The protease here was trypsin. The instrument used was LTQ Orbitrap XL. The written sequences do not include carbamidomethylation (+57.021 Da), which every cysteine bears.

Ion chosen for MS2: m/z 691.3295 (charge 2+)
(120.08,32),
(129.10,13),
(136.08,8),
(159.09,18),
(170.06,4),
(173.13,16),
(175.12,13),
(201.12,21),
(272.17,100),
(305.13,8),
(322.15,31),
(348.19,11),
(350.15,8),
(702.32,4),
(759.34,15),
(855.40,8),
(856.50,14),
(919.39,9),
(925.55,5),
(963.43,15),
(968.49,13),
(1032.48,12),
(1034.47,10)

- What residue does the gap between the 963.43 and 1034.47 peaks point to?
  Subtraction gives 71.04, which matches the residue mass of alanine (A) (71.04).

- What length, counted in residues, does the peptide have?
  It has 13 residues.

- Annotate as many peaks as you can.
  120.08 immonium F
173.13 a2
175.12 y1
201.12 b2
272.17 y2
348.19 b3
702.32 y6
759.34 y7
963.43 y9
1034.47 y10

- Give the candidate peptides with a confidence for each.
  SLFAGFGPMSDPR (confidence 99%)